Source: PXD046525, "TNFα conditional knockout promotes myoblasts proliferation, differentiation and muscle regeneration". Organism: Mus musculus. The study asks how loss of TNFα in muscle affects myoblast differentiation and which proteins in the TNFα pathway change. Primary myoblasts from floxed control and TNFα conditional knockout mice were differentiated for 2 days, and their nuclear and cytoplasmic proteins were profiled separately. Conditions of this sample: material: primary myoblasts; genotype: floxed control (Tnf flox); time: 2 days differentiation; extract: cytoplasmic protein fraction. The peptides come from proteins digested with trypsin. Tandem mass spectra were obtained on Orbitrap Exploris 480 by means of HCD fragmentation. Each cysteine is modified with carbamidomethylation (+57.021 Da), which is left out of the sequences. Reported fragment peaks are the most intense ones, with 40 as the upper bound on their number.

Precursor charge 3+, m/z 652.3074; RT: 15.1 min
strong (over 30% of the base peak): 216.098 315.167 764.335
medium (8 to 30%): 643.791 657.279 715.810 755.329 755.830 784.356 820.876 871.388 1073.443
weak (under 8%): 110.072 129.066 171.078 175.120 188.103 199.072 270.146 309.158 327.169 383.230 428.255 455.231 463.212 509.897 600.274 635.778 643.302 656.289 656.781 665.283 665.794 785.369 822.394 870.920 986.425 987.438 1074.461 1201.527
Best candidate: TNVLPTQQSDSPSHCQR
Posterior probability: 0.99
Modified residues: only the fixed ones | Monoisotopic mass: 1953.8963 Da | Precursor mass error: +2.1 ppm | Cleavages seen: 12 of 16 | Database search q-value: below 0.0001 | Taxon: Mus musculus
Annotation: 110.072 (imm. H), 175.120 (y1), 188.103 (a2), 199.072 (b2-NH3), 216.098 (b2), 309.158 (int. PTQ-H2O), 315.167 (b3), 327.169 (int. PTQ), 428.255 (b4), 463.212 (y3), 600.274 (y4), 656.289 (y11-H2O++), 656.781 (y11-NH3++), 657.279 (y11-NH3++ 13C), 665.283 (y11++), 715.810 (y12++), 755.329 (y13-H2O++), 755.830 (y13-NH3++), 764.335 (y13++), 784.356 (y6), 820.876 (y14++), 871.388 (y7), 986.425 (y8), 1073.443 (y9)